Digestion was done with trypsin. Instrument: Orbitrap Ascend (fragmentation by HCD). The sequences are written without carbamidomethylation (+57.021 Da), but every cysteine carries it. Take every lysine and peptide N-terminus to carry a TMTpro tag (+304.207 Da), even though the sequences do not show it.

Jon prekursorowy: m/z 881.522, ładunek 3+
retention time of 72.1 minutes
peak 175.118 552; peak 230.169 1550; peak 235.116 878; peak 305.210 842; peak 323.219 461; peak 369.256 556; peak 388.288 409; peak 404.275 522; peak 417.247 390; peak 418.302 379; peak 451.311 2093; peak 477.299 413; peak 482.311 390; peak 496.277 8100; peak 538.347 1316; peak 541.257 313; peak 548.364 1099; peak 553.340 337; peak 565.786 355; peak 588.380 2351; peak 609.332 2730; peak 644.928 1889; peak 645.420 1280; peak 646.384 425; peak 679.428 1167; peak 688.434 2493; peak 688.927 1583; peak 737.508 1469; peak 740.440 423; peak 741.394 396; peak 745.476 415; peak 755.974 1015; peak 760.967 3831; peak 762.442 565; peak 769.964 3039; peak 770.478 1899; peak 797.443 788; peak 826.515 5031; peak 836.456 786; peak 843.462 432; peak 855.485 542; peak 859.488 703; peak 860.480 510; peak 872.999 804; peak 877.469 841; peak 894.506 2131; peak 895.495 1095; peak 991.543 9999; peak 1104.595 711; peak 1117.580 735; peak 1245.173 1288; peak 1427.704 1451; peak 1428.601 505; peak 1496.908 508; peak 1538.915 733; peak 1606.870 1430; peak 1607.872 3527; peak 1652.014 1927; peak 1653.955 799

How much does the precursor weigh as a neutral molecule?
Evaluating 3 × (m/z − 1.00728) gives 2641.544 Da.

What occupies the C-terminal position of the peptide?
K, lysine.

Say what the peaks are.
- 451.311: y1 +K
- 538.347: y2 +S
- 740.440: y4 +MA
- 797.443: y5 +G
- 894.506: y6 +P
- 991.543: y7 +P
- 496.277: y7^2
- 737.508: b1 +K
- 369.256: b1^2
- 482.311: b3^2 +PE
- 588.380: b5^2 +LV
- 644.928: b6^2 +I
- 688.434: b7^2 +S
- 1538.915: b8 +Y
- 769.964: b8^2
- 1652.014: b9 +L
- 826.515: b9^2
- 877.469: y6-NH3
- 679.428: b7-H2O^2
- 760.967: b8-H2O^2
- 305.210: tag ion

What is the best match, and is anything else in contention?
{"KPELVISYLPPGMASK": "99%"}

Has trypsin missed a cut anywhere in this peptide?
No missed cleavages.